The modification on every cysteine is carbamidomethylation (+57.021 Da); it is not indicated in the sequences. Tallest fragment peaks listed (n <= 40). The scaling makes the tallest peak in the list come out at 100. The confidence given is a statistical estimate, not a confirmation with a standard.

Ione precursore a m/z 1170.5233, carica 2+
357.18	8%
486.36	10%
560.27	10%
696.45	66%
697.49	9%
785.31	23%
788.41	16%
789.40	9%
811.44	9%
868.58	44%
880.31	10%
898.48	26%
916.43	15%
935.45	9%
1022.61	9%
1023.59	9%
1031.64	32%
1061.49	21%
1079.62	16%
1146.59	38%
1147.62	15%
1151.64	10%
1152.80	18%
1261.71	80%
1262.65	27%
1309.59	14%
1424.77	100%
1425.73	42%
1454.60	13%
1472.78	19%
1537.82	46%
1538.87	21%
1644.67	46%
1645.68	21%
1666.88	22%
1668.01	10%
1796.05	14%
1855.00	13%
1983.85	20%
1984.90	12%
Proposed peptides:
1) SVDGGEEELYDDYGDPIEIPK (confidence 0.99)
Modified residues: none | Calculated monoisotopic mass: 2339.0329 Da | Backbone bonds with an ion: 12 of 20 | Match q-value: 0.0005 | Protein: Cell wall-associated protease (wprA, P54423) | Residues: 690-710 | Species: Bacillus subtilis | Precursor neutral mass: 2339.032 Da | Termini: one end was not made by the enzyme
Annotated peaks: 357.18 y3 +IPK, 486.36 y4 +E, 696.45 y6 +PI, 811.44 y7 +D, 868.58 y8 +G, 1031.64 y9 +Y, 1146.59 y10 +D, 1261.71 y11 +D, 1424.77 y12 +Y, 1537.82 y13 +L, 1666.88 y14 +E, 1796.05 y15 +E, 916.43 b9, 1079.62 b10 +Y, 1309.59 b12 +DD, 1472.78 b13 +Y, 1644.67 b15 +GD, 1855.00 b17 +PI, 1983.85 b18 +E, 785.31 b8-18, 898.48 b9-18, 1061.49 b10-18, 1454.60 b13-18, 697.49 y6 13C, 1147.62 y10 13C, 1262.65 y11 13C, 1425.73 y12 13C, 1538.87 y13 13C, 1645.68 b15 13C, 1668.01 y14 13C, 1984.90 b18 13C

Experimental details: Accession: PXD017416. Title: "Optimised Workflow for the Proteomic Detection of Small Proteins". Derived from Bacillus subtilis subsp. subtilis str. 168. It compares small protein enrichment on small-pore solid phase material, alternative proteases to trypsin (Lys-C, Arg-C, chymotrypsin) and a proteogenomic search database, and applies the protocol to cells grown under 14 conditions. Sample details: strain: 168 trp+; material: cells (intracellular proteins); extract: Lys-C digest; method: LTQ Orbitrap Elite, CID. Proteins were subjected to digestion with trypsin. Method used for fragmentation: CID. Expect fragment mass errors of up to 0.5 m/z.